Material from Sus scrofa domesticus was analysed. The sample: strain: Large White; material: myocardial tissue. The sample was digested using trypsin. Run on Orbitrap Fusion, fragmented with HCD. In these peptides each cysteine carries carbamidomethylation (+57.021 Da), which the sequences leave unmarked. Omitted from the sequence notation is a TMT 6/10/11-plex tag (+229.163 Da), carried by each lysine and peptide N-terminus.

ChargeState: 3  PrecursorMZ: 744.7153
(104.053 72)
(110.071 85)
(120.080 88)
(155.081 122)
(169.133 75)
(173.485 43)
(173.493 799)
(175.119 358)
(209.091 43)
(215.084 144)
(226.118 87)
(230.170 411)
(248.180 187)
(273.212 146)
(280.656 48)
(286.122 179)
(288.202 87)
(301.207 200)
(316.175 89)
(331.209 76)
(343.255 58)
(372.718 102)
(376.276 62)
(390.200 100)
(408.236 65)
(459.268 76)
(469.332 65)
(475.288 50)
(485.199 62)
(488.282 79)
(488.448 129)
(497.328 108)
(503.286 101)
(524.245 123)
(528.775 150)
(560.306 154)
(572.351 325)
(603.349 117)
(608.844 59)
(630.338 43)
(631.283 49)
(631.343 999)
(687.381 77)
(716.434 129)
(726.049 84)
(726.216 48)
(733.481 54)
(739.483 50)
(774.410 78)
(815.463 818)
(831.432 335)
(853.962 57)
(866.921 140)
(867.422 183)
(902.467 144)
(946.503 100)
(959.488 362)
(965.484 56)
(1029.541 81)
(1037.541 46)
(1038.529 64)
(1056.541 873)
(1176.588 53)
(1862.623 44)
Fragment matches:
  104.053 M immonium
  155.081 internal PG
  175.119 y1
  226.118 internal PGA
  230.170 cleaved tag
  331.209 y3
  390.200 b1
  459.268 y4
  475.288 a2
  485.199 internal PGAGSD
  503.286 b2
  528.775 y11^2+
  560.306 b3
  572.351 y5
  603.349 a4
  631.343 b4
  687.381 y6
  774.410 y7
  815.463 b6
  831.432 y8
  902.467 y9
  946.503 b7
  959.488 y10
  1029.541 b8-18
  1038.529 y11-18
  1056.541 y11
  1176.588 b9
Possible identities:
1. CIGAIAMTEPGAGSDLQGVR, 99%
Molecular formula: C90[13C]4H159N26[15N]O31S2; Theoretical neutral mass: 2231.1241 Da; Cleavages seen: 16 of 19; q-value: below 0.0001; Order not fixed by the main ion series: I5-A6, T8-E9, G18-V19